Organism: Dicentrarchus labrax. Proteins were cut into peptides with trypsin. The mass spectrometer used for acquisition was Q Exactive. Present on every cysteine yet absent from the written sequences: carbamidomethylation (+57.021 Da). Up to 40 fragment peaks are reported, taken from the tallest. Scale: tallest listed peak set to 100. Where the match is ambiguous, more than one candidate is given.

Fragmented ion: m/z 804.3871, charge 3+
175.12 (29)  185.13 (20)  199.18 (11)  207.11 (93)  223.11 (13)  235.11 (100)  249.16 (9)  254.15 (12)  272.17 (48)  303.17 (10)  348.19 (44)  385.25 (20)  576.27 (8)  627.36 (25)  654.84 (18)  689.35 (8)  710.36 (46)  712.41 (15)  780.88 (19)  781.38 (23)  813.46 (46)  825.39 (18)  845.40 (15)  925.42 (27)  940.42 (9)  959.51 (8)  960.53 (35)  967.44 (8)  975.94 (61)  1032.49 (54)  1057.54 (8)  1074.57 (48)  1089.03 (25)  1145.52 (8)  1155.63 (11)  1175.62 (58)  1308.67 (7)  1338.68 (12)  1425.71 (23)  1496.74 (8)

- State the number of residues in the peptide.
  Number of residues: 20.

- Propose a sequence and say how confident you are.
  1. AYILTCEHDVLRDDGLMYAR (prob. 99%)

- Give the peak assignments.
  175.12 [y1], 207.11 [a2], 235.11 [b2], 348.19 [b3], 654.84 [y11++], 710.36 [y6], 780.88 [y13++], 781.38 [y13++ isotope], 825.39 [y7], 845.40 [y14++], 925.42 [y15++], 940.42 [y8], 967.44 [y16-NH3++], 975.94 [y16++], 1032.49 [y17++], 1089.03 [y18++], 1308.67 [y11]

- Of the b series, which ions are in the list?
  b2 and b3.

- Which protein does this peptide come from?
  Tumor necrosis factor ligand superfamily member 10 (A0A8C4H9Z6), residues 346 to 365.